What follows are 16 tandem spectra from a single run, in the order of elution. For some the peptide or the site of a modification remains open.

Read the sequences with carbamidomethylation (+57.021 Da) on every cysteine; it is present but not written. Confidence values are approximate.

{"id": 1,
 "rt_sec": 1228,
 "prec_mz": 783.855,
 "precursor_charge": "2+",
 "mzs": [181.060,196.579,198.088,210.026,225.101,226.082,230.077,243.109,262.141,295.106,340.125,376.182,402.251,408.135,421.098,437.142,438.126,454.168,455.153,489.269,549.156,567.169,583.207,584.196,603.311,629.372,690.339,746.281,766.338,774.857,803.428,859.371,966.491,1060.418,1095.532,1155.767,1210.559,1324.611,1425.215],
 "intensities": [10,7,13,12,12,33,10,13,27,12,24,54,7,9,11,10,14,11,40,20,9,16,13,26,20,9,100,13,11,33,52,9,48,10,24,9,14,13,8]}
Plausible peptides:
- QNNDEYISNINDK, probability 99%
Modified residues: none; Molecular formula: C64H99N19O27; Monoisotopic mass: 1565.6958 Da; Residues the ladder does not order: Q1-N2, D12-K13
Peak assignments: y2 262.14 | y3 376.18 | y4 489.27 | y5 603.31 | y6 690.34 | y7 803.43 | y8 966.49 | y9 1095.53 | y10 1210.56 | y11 1324.61 | b2 243.11 | b2-H2O 225.10 | b2-NH3 226.08 | b3-NH3 340.13 | b4-H2O 454.17 | b4-NH3 455.15 | b5-H2O 583.21 | b5-NH3 584.20 | b6-H2O 746.28 | p-H2O++ 774.86 | internal-ND 230.08

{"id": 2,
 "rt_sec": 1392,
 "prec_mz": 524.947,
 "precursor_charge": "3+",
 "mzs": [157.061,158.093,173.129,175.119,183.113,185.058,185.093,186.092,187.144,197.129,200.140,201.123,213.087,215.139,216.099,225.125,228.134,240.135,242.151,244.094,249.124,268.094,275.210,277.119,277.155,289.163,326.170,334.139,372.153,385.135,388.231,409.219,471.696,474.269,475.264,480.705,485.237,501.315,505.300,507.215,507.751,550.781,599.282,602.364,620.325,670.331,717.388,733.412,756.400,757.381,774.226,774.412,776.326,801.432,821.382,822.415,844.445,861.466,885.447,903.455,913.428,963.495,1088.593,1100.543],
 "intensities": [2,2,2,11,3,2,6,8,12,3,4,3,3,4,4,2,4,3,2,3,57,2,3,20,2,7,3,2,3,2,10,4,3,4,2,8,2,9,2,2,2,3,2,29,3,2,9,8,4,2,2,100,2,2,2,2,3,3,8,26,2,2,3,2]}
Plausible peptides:
- NEQLNIQLDTEKK, probability 90%
Modified residues: none; Molecular formula: C66H113N19O25; Monoisotopic mass: 1571.8155 Da; Residues the ladder does not order: N1-E2, T10-E11
Peak assignments: y2 275.21 | y4 505.30 | y5 620.33 | y6 733.41 | y7 861.47 | y9 1088.59 | b2 244.09 | b3 372.15 | b4 485.24 | b5 599.28 | y7-NH3 844.45 | b7-H2O 822.42 | a2 216.10
Looks chimeric with: FEGDTLVNR/2 at m/z 525.77, with y1 175.12 | b2 277.12 | y2 289.16 | b3 334.14 | y3 388.23 | y4 501.32 | y5 602.36 | y6 717.39 | y7 774.41 | y8 903.46

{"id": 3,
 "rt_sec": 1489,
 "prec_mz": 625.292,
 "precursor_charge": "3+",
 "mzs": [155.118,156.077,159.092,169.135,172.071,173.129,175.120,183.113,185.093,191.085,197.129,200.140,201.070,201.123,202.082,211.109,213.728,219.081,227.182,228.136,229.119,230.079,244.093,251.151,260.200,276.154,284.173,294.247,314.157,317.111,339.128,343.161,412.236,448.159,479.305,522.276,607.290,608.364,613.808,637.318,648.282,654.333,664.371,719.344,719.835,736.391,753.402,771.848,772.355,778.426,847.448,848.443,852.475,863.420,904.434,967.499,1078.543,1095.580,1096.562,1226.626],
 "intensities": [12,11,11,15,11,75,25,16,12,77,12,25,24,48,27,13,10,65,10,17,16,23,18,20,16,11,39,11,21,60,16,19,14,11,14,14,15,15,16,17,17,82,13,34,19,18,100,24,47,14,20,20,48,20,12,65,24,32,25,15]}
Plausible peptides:
- MSISNDMQDVVNQQHK, probability 99%
Modified residues: none; Molecular formula: C75H124N24O28S2; Monoisotopic mass: 1872.8458 Da; Residues the ladder does not order: M1-S2, S4-D6, M7-Q8, N12-Q13, H15-K16
Peak assignments: y2 284.17 | y3 412.24 | y5 654.33 | y6 753.40 | y7 852.48 | y8 967.50 | y10++ 613.81 | y13++ 771.85 | b2 219.08 | y4-H2O 522.28 | y5-NH3 637.32 | y9-NH3 1078.54 | y12-H2O++ 719.34 | y12-NH3++ 719.84 | b2-H2O 201.07 | b3-H2O 314.16 | a2 191.09 | internal-SI-CO 173.13 | internal-SI-H2O 183.11 | internal-SI 201.12 | internal-SN 202.08 | internal-ND 230.08 | internal-QD 244.09 | internal-SND 317.11 | internal-QDV 343.16

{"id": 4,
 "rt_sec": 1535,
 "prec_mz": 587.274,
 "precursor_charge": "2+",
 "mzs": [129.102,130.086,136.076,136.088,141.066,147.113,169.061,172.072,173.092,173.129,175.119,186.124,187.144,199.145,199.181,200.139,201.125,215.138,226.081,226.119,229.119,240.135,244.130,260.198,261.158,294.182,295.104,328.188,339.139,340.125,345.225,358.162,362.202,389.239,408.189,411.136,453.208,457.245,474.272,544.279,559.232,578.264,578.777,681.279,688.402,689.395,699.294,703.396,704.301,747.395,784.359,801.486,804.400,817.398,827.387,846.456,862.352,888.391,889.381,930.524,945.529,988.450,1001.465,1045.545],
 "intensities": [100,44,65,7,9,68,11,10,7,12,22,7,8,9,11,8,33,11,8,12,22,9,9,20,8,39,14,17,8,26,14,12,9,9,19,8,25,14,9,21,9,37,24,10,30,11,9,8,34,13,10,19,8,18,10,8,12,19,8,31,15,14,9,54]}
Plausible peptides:
- QGGNICSYFK, probability 99%
Modified residues: only the fixed ones; Molecular formula: C51H76N14O16S; Monoisotopic mass: 1172.5284 Da; Residues the ladder does not order: Q1-G2, G3-N4
Peak assignments: y1 147.11 | y2 294.18 | y3 457.25 | y4 544.28 | y5 704.30 | y6 817.40 | y8 988.45 | y1-H2O 129.10 | y1-NH3 130.09 | b2-NH3 169.06 | b3-NH3 226.08 | b4-H2O 339.14 | b4-NH3 340.13 | b5-NH3 453.21 | b7-H2O 699.29 | b8-H2O 862.35 | p-H2O++ 578.26 | internal-CSY 411.14 | immonium Y 136.08
Looks chimeric with: VEEIIIDGTGK/2 at m/z 587.32, with b2 229.12 | b3 358.16 | y4 362.20 | y7 703.40 | y9 945.53

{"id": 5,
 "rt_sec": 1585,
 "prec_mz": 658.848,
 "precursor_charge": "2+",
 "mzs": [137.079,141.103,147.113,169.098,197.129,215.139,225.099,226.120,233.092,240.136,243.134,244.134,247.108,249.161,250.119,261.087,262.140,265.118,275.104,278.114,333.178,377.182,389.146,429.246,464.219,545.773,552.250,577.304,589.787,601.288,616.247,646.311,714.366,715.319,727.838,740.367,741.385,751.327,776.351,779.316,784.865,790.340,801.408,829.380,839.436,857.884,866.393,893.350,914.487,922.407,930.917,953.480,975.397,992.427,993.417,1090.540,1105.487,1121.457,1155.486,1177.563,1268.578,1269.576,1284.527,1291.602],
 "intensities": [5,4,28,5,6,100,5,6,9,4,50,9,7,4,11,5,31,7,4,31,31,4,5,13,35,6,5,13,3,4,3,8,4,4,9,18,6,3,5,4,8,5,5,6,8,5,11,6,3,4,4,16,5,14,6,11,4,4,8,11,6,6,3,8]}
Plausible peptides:
- APAYISIGDPGAGK, probability 90%
Modified residues: none; Molecular formula: C59H93N15O19; Monoisotopic mass: 1315.6772 Da; Residues the ladder does not order: A1-P2, G8-D9, P10-G13
Peak assignments: y1 147.11 | y5 429.25 | y7 601.29 | y8 714.37 | y9 801.41 | y10 914.49 | b2 169.10 | b3 240.14 | a2 141.10
Looks chimeric with: LEYNYNSHNVYIMADK/3 at m/z 658.64, with b2 243.13 | y2 262.14 | y3 333.18 | y4 464.22 | y5 577.30 | y6 740.37 | y7 839.44 | y8 953.48 | y9 1090.54 | y10 1177.56 | y11 1291.60

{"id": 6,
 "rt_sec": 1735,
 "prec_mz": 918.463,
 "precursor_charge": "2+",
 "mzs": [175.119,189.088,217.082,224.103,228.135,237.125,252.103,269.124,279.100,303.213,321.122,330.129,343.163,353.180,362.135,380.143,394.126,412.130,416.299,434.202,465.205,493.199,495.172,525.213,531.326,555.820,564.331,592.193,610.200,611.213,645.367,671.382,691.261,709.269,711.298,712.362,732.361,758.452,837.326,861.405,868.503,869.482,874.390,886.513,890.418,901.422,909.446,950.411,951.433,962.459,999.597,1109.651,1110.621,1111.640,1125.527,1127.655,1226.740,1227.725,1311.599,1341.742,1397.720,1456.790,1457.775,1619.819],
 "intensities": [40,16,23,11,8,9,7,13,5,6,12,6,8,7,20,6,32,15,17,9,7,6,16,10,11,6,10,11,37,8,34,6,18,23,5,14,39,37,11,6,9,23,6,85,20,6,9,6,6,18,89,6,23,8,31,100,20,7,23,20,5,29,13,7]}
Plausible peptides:
- DTYDDVQIQINDLKR, probability 99%
Modified residues: none; Molecular formula: C78H126N22O29; Monoisotopic mass: 1834.9061 Da; Residues the ladder does not order: D1-T2
Peak assignments: y1 175.12 | y2 303.21 | y3 416.30 | y4 531.33 | y5 645.37 | y6 758.45 | y7 886.51 | y8 999.60 | y9 1127.66 | y9++ 564.33 | y11 1341.74 | y11++ 671.38 | y12 1456.79 | b2 217.08 | b3 380.14 | b4 495.17 | b5 610.20 | b6 709.27 | b7 837.33 | b8 950.41 | y7-H2O 868.50 | y7-NH3 869.48 | y9-H2O 1109.65 | y9-NH3 1110.62 | y9-NH3++ 555.82 | b3-H2O 362.14 | b5-H2O 592.19 | b6-H2O 691.26 | a2 189.09 | internal-VQ 228.14 | internal-YD 279.10 | internal-DDV 330.13 | internal-DVQ 343.16 | internal-YDD 394.13

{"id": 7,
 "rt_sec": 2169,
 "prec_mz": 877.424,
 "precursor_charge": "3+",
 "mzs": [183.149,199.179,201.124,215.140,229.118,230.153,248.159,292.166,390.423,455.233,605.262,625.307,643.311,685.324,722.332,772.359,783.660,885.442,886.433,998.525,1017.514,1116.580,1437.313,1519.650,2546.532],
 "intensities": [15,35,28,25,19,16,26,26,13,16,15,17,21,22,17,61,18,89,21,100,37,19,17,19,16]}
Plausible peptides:
- YKYPSTCLYNDNIIIETMYTK, probability 90%
Modified residues: only the fixed ones; Molecular formula: C119H180N26O37S2; Monoisotopic mass: 2629.2444 Da; Residues the ladder does not order: Y1-K2, P4-N12, T17-Y19, T20-K21
Peak assignments: y2 248.16 | y5 643.31 | y6 772.36 | y7 885.44 | y8 998.53 | b2 292.17 | b3 455.23 | b12 1519.65 | y2-H2O 230.15 | y5-H2O 625.31

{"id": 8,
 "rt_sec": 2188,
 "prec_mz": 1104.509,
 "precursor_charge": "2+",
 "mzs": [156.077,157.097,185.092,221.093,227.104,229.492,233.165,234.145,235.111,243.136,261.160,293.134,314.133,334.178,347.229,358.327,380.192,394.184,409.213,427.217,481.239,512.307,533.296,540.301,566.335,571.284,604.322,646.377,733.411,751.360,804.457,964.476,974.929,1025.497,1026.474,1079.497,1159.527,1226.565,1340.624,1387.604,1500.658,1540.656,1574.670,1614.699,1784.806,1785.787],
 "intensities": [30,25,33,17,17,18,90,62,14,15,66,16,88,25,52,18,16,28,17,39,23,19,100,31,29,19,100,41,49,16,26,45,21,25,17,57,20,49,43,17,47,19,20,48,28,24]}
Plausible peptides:
- FLYGLNCNFDCASIGEISK, probability 99%
Modified residues: only the fixed ones; Molecular formula: C97H146N24O31S2; Monoisotopic mass: 2207.0027 Da; Residues the ladder does not order: F1-L2, G15-E16, S18-K19
Peak assignments: y2 234.15 | y3 347.23 | y5 533.30 | y6 646.38 | y7 733.41 | y8 804.46 | y9 964.48 | y10 1079.50 | y11 1226.57 | y12 1340.62 | y13 1500.66 | y14 1614.70 | y16 1784.81 | b2 261.16 | b4 481.24 | a2 233.17 | internal-YG 221.09 | internal-EI 243.14 | internal-LYG 334.18

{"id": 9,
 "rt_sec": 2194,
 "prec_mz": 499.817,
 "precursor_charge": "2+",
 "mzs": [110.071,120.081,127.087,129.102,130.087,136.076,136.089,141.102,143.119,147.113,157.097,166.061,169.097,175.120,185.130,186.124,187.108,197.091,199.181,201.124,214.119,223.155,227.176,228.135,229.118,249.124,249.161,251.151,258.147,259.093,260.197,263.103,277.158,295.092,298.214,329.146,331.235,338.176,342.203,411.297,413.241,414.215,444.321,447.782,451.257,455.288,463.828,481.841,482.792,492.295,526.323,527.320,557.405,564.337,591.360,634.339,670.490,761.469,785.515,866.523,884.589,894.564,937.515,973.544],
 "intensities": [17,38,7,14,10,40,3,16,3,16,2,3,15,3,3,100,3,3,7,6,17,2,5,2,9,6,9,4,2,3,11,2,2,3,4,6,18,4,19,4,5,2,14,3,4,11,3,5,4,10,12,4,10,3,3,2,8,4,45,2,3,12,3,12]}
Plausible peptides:
- NVDLLIALK, probability 99%
Modified residues: none; Molecular formula: C46H83N11O13; Monoisotopic mass: 997.6172 Da; Residues the ladder does not order: none
Peak assignments: y1 147.11 | y2 260.20 | y3 331.24 | y4 444.32 | y5 557.41 | y6 670.49 | y7 785.52 | y8 884.59 | b2 214.12 | b3 329.15 | y1-H2O 129.10 | y1-NH3 130.09 | b2-NH3 197.09 | a2 186.12 | internal-IA 185.13 | internal-LL-CO 199.18 | internal-DL-CO 201.12 | internal-LL 227.18 | internal-DL 229.12 | internal-LIA 298.21 | internal-DLL 342.20 | internal-LLIA 411.30 | internal-DLLI 455.29

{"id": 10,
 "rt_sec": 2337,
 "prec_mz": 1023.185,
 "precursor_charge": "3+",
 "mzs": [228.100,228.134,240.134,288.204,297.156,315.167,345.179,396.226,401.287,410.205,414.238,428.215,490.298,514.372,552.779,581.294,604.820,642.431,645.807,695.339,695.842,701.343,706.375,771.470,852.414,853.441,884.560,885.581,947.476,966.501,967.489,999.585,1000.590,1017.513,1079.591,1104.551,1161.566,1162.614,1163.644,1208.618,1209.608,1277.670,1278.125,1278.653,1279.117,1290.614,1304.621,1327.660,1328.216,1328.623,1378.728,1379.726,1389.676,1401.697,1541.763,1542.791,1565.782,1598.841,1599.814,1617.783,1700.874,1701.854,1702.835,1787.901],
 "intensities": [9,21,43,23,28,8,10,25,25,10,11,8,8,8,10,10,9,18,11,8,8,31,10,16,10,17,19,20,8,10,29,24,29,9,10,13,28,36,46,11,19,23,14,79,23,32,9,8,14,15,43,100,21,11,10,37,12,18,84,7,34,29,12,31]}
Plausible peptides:
- NLSVVHSTQIEIEDIVEGHNFSETLTR, probability 99%
Modified residues: none; Molecular formula: C132H211N37O47; Monoisotopic mass: 3066.5258 Da; Residues the ladder does not order: N1-L2, S7-Q9, I12-E13, S22-E23, T24-R27
Peak assignments: y4 490.30 | y6 706.38 | y7 853.44 | y8 967.49 | y9 1104.55 | y9++ 552.78 | y10 1161.57 | y10++ 581.29 | y11 1290.61 | y11++ 645.81 | y12 1389.68 | y12++ 695.34 | y14 1617.78 | y21++ 1209.61 | y22++ 1278.13 | y23++ 1327.66 | y25+++ 947.48 | b2 228.13 | b3 315.17 | b4 414.24 | b9 966.50 | b10 1079.59 | b11 1208.62 | b11++ 604.82 | b14 1565.78 | y6-NH3++ 345.18 | b3-H2O 297.16 | b4-H2O 396.23 | p-NH3+++ 1017.51 | y12++ iso1 695.84

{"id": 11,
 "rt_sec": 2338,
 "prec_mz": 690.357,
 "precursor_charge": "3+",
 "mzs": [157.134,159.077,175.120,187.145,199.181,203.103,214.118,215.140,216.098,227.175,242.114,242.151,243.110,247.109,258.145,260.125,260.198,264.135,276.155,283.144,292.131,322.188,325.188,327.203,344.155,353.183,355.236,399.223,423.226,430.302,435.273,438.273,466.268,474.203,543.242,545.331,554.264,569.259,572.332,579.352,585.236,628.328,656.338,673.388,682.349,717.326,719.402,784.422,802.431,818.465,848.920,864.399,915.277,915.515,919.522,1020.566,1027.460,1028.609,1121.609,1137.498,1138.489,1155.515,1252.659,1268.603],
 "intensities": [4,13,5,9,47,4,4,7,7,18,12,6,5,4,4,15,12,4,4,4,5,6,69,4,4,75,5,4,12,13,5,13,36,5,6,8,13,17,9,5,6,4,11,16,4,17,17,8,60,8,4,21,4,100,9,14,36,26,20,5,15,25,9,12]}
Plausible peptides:
- TGTLTTNQMTTTVFHLFR, probability 99%
Modified residues: none; Molecular formula: C91H145N25O28S; Monoisotopic mass: 2068.0412 Da; Residues the ladder does not order: T1-G2, T5-Q8
Peak assignments: y1 175.12 | y2 322.19 | y3 435.27 | y4 572.33 | y5 719.40 | y6 818.47 | y7 919.52 | y8 1020.57 | y9 1121.61 | y10 1252.66 | y14++ 848.92 | b2 159.08 | b3 260.13 | y11-NH3++ 682.35 | b3-H2O 242.11
Looks chimeric with: ILQYFYMFEK/2 at m/z 691.35, with b2 227.18 | y2 276.16 | b3 355.24 | y3 423.23 | y4 554.26 | y5 717.33 | y6 864.40 | y7 1027.46 | y8 1155.52 | y9 1268.60

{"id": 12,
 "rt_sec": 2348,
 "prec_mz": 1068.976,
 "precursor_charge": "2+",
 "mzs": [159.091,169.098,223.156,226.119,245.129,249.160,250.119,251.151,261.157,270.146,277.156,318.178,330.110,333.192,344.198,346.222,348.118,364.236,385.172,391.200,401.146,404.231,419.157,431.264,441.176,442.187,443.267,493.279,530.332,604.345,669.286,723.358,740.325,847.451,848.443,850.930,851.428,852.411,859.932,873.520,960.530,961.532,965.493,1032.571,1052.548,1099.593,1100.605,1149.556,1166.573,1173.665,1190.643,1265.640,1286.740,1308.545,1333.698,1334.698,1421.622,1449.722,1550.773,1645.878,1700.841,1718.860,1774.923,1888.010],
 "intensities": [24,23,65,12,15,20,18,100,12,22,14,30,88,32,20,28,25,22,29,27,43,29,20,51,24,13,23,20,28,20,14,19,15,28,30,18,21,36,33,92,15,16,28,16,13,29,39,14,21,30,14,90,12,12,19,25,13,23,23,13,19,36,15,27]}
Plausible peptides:
- YINYYLFNNDMNDYFK, probability 60%
Peak assignments: b2 277.16 | b3 391.20 | y5-NH3 669.29 | a2 249.16
Looks chimeric with: HLLETEELSNVPFVVLGNK/2 at m/z 1069.58, with b2 251.15 | y2 261.16 | y3 318.18 | b3 364.24 | y4 431.26 | b4 493.28 | y5 530.33 | b7 852.41 | y8 873.52 | b8 965.49 | b10 1166.57 | y11 1173.67 | b11 1265.64 | y12 1286.74 | y15 1645.88 | y16 1774.92 | y17 1888.01

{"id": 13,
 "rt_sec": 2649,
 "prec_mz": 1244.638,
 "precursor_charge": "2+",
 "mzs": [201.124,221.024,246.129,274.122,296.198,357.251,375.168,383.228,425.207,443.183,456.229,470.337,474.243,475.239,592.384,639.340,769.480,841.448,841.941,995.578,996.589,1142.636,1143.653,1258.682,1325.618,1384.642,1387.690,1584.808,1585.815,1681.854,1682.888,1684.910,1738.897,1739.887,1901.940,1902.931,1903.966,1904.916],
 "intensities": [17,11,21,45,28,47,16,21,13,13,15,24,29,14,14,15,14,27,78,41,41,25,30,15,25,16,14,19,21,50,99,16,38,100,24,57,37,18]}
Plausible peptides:
- VTLCIYGPPTEDFPEGLELPIK, probability 99%
Modified residues: only the fixed ones; Molecular formula: C115H178N24O35S; Monoisotopic mass: 2487.2607 Da; Residues the ladder does not order: V1-T2, L3-C4, P9-D12, P14-E15, G16-E18, P20-K22
Peak assignments: y3 357.25 | y4 470.34 | y7 769.48 | y9 995.58 | y10 1142.64 | y14 1584.81 | y15 1681.85 | y15++ 841.45 | y16 1738.90 | y17 1901.94 | b2 201.12 | b4 474.24 | b3-H2O 296.20 | b4-H2O 456.23 | internal-TLC 375.17 | internal-PPTE 425.21 | internal-PEGLEL 639.34 | y9 iso1 996.59 | y14 iso1 1585.82

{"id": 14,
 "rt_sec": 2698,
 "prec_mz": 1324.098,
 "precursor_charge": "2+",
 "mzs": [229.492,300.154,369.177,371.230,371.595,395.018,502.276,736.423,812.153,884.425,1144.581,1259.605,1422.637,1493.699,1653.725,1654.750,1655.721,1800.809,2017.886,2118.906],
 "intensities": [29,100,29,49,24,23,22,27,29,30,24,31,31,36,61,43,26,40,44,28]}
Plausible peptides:
- IADVMTSEFCAYDMNYFIESIK, probability 90%
Modified residues: only the fixed ones; Molecular formula: C118H175N25O38S3; Monoisotopic mass: 2646.1692 Da; Residues the ladder does not order: I1-D3, V4-E8, M14-Y16, F17-K22
Peak assignments: y6 736.42 | y9 1144.58 | y10 1259.61 | y11 1422.64 | y12 1493.70 | y13 1653.73 | y14 1800.81 | b3 300.15

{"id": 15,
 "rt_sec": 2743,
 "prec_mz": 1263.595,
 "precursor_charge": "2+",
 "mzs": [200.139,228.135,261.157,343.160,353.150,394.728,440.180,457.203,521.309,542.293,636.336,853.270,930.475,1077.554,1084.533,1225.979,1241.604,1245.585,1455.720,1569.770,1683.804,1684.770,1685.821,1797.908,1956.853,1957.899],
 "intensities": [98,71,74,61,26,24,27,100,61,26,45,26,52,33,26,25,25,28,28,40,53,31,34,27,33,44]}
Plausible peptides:
- NINDICINNNTYFFFDFINK, probability 90%
Modified residues: only the fixed ones; Molecular formula: C116H164N28O34S; Monoisotopic mass: 2525.1685 Da; Residues the ladder does not order: N1-I2, N3-D4, I5-I7, N8-Y12, F17-I18, N19-K20
Peak assignments: y2 261.16 | y4 521.31 | y5 636.34 | y7 930.48 | y8 1077.55 | y13 1683.80 | b2 228.14 | b4 457.20 | b4-NH3 440.18 | a2 200.14 | internal-IND 343.16

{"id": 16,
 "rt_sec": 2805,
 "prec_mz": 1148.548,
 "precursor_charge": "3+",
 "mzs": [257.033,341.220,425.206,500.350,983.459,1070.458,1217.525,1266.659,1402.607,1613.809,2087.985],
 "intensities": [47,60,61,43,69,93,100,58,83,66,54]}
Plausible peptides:
- NILTTWGDALTDQEAIDALNAFSSEDNIDYK, probability 60%
Peak assignments: y3 425.21 | y9 1070.46 | y10 1217.53 | y12 1402.61 | b3 341.22

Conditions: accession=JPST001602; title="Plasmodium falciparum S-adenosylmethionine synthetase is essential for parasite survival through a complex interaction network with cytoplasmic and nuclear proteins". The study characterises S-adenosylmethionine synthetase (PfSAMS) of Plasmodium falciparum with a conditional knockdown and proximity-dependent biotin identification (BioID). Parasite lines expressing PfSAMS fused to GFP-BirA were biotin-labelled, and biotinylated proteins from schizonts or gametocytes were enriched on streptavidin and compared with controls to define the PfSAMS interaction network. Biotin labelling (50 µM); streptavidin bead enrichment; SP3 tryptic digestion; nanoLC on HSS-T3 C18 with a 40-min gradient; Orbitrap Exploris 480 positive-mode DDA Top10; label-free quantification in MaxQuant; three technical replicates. Recorded for this sample: organism: Plasmodium falciparum; strain: NF54; extract: streptavidin pull-down of biotinylated proteins; method: nanoLC-MS/MS Orbitrap Exploris 480 DDA positive mode. Protease for the digest: trypsin. Ions fragmented via HCD.